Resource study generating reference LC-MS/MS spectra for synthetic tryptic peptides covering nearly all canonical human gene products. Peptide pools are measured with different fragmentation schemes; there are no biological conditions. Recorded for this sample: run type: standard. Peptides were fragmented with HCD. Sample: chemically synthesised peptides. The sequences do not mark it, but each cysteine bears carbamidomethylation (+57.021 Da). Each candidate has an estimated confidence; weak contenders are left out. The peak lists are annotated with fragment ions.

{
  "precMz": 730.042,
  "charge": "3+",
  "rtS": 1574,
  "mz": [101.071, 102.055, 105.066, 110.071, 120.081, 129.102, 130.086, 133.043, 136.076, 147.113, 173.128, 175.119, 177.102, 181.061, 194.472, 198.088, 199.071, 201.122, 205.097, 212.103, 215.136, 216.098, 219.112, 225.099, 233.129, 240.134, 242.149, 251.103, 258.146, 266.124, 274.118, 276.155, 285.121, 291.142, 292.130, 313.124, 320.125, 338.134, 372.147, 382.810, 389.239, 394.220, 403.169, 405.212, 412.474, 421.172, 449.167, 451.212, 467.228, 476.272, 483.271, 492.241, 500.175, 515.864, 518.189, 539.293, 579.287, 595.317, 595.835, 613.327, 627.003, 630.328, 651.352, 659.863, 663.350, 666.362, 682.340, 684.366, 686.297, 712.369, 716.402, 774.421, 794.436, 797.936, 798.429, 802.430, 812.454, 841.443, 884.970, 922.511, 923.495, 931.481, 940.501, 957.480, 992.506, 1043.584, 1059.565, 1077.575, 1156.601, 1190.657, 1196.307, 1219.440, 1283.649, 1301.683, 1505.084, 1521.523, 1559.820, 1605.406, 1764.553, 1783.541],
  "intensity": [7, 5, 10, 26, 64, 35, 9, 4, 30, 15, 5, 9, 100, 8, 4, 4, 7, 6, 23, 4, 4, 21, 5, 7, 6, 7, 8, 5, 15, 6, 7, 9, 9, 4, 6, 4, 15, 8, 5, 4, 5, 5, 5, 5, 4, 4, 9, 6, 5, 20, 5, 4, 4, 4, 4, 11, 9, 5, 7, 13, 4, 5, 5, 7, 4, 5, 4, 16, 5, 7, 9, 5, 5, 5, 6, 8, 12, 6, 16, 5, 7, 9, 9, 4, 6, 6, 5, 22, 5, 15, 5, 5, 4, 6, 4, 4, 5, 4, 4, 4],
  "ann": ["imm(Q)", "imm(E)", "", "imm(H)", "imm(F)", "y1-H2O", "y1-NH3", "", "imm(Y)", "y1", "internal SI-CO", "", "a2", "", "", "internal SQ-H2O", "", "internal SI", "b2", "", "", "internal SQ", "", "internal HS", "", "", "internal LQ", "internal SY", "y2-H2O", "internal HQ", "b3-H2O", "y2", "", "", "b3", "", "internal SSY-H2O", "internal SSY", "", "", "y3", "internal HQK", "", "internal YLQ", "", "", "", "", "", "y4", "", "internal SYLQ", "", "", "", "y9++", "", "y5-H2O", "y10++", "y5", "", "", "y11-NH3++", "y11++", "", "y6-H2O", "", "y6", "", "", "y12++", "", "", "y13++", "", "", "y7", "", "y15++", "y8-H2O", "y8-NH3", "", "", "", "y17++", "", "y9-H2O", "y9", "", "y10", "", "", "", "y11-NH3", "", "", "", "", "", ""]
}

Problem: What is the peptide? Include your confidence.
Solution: GFSQSSYLQIHQKAHSIEK
ID confidence: very high, 99%

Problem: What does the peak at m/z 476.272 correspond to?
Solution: That's y4 at m/z 476.272, in other words the last 4 residues (SIEK), charge 1+.

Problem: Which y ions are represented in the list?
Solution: y1, y2, y3, y4, y5, y6, y7, y9, y10, y11, y12, y13, y15 and y17.